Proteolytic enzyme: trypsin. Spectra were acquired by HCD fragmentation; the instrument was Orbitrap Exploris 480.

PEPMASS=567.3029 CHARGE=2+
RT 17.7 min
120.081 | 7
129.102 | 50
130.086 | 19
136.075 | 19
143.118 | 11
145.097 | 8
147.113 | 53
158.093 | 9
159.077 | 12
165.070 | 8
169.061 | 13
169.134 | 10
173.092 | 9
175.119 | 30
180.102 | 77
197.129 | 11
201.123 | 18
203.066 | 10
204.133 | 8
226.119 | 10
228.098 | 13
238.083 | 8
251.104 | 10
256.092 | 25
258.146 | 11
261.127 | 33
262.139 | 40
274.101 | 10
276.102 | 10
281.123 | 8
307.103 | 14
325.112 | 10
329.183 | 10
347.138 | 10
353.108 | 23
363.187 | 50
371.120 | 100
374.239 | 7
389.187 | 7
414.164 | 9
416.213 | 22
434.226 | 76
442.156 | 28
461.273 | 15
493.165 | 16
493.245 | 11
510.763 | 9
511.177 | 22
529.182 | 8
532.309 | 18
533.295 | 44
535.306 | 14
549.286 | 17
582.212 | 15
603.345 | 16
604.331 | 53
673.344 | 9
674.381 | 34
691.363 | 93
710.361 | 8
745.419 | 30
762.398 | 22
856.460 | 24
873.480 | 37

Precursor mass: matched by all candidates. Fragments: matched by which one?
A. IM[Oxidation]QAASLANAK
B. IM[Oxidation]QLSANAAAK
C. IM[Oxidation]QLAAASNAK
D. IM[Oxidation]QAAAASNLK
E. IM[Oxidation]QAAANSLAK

D, which is IM[Oxidation]QAAAASNLK. Matching b and y ions: 8 for A, 6 for B, 6 for C, 11 for D and 9 for E.

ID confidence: near certain, 99%
Fragment matches: 147.11 y1; 374.24 y3; 461.27 y4; 532.31 y5; 603.35 y6; 674.38 y7; 745.42 y8; 873.48 y9; 510.76 y10 2+; 261.13 b2; 389.19 b3; 129.10 y1-H2O; 130.09 y1-NH3; 258.15 y5-NH3 2+; 329.18 y7-NH3 2+; 856.46 y9-NH3; 197.13 b2-CH4SO; 535.31 precursor-CH4SO 2+; 347.14 internal-M[Oxidation]QA